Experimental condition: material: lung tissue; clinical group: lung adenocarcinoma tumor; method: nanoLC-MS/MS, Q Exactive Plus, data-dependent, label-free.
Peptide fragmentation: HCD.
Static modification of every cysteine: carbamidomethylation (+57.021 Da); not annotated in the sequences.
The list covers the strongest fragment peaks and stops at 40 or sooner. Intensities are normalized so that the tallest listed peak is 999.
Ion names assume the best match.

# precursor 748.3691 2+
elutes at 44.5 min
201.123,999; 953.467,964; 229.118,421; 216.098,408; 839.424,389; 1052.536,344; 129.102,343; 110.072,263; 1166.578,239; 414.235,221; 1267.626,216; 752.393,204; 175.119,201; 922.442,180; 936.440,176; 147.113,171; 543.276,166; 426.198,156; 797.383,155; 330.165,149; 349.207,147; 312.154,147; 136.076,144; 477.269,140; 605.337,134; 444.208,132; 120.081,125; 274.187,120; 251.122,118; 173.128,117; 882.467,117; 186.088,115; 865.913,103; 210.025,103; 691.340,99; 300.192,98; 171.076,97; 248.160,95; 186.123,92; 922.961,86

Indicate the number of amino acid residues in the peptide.
The peptide has 13 residues.

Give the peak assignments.
y1 147.113
y2 248.160
y3 349.207
y4 477.269
y6 752.393
y7 839.424
y8 953.467
y9 1052.536
y10 1166.578
y11 1267.626
b2 229.118
b3 330.165
b4 444.208
b5 543.276
y1-H2O 129.102
y8-NH3 936.440
b3-H2O 312.154
b4-H2O 426.198
a2 201.123
int. TN 216.098
immonium F 120.081

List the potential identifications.
DITNVNSFQQTTK
Est. probability: 99%

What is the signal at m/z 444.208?
m/z 444.208 = b4; the first 4 residues (DITN), charge 1+.

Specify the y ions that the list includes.
y1, y2, y3, y4, y6, y7, y8, y9, y10 and y11.

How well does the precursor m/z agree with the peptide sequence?
Expected m/z 748.3730; deviation -5.2 ppm.